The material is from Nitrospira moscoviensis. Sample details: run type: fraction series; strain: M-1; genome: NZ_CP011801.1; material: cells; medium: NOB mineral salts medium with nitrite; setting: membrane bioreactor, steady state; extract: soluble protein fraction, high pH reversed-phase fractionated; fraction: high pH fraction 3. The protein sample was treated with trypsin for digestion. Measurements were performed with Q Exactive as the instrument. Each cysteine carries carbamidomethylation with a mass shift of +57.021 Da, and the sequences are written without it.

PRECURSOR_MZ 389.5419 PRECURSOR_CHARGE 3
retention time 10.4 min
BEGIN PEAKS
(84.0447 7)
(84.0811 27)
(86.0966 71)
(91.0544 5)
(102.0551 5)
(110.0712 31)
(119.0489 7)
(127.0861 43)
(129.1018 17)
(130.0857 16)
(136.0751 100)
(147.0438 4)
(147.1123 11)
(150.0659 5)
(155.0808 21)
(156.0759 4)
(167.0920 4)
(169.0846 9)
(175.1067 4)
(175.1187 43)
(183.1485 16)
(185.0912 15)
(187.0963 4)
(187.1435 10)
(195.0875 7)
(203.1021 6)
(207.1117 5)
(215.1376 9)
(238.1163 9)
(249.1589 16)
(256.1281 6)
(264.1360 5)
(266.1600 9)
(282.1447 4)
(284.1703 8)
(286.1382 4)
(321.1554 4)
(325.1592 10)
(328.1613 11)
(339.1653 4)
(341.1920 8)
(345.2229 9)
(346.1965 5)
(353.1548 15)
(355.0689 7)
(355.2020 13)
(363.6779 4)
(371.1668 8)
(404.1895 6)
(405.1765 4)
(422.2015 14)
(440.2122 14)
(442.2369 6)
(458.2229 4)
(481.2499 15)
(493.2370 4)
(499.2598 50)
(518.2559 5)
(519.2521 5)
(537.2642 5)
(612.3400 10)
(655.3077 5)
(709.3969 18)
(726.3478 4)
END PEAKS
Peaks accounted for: 147.11 [y1]; 284.17 [y2]; 341.19 [y3]; 442.24 [y4]; 499.26 [y5]; 612.34 [y6]; 709.40 [y7]; 355.20 [y7^2]; 155.08 [b2]; 256.13 [b3]; 458.22 [b5]; 129.10 [y1-H2O]; 130.09 [y1-NH3]; 266.16 [y2-H2O]; 481.25 [y5-H2O]; 346.20 [y7-H2O^2]; 238.12 [b3-H2O]; 339.17 [b4-H2O]; 440.21 [b5-H2O]; 537.26 [b6-H2O]; 127.09 [a2]; 167.09 [GH-CO internal]; 175.11 [TT-CO internal]; 185.09 [TT-H2O internal]; 195.09 [GH internal]; 203.10 [TT internal]; 353.15 [GTGH internal]; 84.08 [imm(K-NH3)]; 86.10 [imm(L/I)]; 110.07 [imm(H)]
Possible sequences: {"GPTTTPIGTGHK": 0.99}
Mods: none
Formula: C50H83N15O17
Calculated mass: 1165.6091 Da
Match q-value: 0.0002
Neutral mass: 1165.604 Da
Stretches of unproven order: G1-P2